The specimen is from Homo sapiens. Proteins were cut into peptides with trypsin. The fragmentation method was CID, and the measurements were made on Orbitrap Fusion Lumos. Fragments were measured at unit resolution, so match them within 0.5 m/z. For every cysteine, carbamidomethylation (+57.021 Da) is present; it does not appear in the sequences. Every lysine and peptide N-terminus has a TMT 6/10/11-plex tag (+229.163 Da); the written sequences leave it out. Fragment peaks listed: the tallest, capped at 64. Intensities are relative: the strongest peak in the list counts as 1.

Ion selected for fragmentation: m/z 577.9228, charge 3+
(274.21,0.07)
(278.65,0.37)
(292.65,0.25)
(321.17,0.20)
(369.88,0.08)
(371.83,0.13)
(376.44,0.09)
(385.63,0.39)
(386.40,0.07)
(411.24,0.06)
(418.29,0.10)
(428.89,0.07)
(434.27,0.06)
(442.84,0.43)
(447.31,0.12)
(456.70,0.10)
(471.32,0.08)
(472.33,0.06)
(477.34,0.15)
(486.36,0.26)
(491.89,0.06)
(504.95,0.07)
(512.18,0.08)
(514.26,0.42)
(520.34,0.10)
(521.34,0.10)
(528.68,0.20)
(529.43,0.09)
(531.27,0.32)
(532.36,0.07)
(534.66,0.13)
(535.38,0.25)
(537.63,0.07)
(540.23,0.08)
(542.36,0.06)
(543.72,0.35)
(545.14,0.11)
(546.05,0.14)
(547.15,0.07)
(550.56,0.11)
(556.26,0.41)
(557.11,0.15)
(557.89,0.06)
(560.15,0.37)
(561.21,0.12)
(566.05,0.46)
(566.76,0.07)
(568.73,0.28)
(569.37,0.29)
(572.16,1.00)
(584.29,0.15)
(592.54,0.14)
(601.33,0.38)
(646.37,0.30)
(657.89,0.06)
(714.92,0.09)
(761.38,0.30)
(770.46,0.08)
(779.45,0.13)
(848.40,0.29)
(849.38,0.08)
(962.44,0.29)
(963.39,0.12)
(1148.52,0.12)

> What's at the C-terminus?
Arginine (R).

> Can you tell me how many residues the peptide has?
Residues: 13.

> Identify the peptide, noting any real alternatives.
CGHGENSDDLNER (99%)

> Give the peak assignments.
b3++ (292.65), b4++ (321.17), b5++ (385.63), y3 (418.29), b6++ (442.84), b2 (447.31), b7-H2O++ (477.34), b7++ (486.36), y4-NH3 (514.26), y4 (531.27), y4 isotope (532.36), b8++ (543.72), a3 (556.26), parent-H2O+++ (572.16), b3 (584.29), b9++ (601.33), y5 (646.37), b10++ (657.89), b11++ (714.92), y6 (761.38), b5 or b12-H2O++ (770.46), b12++ (779.45), y7 (848.40), y7 isotope (849.38), y8 (962.44), y8 isotope (963.39), y10 (1148.52)